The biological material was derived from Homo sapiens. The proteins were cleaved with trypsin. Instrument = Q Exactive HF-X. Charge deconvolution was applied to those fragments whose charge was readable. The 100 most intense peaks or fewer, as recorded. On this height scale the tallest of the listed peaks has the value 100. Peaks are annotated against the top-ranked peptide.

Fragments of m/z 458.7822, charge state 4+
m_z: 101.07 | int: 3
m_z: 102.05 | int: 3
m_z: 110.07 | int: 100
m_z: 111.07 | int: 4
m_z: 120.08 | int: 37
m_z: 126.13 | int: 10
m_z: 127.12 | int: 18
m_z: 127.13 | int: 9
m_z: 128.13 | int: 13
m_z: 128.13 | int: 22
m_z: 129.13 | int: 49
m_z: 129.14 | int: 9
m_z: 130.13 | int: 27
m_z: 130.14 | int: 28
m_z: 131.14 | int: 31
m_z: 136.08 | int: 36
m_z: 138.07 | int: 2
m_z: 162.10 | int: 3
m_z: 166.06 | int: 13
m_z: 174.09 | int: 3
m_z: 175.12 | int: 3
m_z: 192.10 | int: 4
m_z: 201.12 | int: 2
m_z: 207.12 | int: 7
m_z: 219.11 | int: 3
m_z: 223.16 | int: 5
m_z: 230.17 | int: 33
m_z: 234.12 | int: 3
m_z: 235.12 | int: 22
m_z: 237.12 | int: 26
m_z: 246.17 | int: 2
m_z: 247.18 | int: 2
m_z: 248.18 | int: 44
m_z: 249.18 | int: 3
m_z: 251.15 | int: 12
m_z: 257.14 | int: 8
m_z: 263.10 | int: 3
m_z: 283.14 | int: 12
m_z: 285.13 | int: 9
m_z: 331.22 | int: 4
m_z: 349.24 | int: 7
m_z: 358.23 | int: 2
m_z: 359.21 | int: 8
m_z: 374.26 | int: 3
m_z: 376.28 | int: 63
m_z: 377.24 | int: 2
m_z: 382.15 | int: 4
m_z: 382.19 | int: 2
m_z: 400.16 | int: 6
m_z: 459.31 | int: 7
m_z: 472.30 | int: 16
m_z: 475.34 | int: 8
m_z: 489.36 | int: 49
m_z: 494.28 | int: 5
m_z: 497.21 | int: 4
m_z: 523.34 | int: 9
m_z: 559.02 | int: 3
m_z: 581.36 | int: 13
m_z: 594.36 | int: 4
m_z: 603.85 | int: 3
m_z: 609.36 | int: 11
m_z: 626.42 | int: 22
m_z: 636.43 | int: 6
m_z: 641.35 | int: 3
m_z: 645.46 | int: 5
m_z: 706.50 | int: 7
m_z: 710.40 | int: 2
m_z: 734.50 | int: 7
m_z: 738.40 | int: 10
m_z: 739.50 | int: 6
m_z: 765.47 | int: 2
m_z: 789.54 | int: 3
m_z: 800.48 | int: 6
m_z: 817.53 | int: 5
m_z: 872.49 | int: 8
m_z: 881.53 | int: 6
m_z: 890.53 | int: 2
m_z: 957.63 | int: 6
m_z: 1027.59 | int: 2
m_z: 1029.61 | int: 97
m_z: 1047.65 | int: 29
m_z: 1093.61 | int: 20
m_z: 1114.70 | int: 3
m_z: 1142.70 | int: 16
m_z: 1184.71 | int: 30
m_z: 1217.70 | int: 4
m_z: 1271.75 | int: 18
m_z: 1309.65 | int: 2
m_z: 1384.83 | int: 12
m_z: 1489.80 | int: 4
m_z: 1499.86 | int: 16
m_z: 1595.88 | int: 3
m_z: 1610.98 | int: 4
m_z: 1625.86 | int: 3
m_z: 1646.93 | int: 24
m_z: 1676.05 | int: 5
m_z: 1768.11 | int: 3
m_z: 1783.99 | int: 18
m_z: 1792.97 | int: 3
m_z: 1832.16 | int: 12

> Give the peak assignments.
y1+ at 376.28; y2+ at 489.36; y3+ at 626.42; y4+ at 739.50; b1+ at 377.24; b2+ at 734.50; b3+ at 881.53; b5+ at 1093.61; b6++ at 603.85; b3-CH4SO+ at 817.53; b5-CH4SO+ at 1029.61; b6-CH4SO+ at 1142.70; a1+ at 349.24; a2+ at 706.50; imm. H at 110.07; imm. F at 120.08; cleaved tag at 230.17; tag reporter at 126.13; tag reporter at 127.12; tag reporter at 127.13; tag reporter at 128.13; tag reporter at 128.13; tag reporter at 129.13; tag reporter at 129.14; tag reporter at 130.13; tag reporter at 130.14; tag reporter at 131.14; imm. H M+1 at 111.07

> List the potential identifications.
[TMT6plex]-FK[TMT6plex]M[Oxidation]PDLHLK[TMT6plex]
Assignment confidence: almost certain
Other possibilities: nothing close

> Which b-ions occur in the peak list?
b1, b2, b3, b5 and b6.

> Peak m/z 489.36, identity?
The annotation at m/z 489.36 is y2+, which stands for the last 2 residues (LK), charge 1+.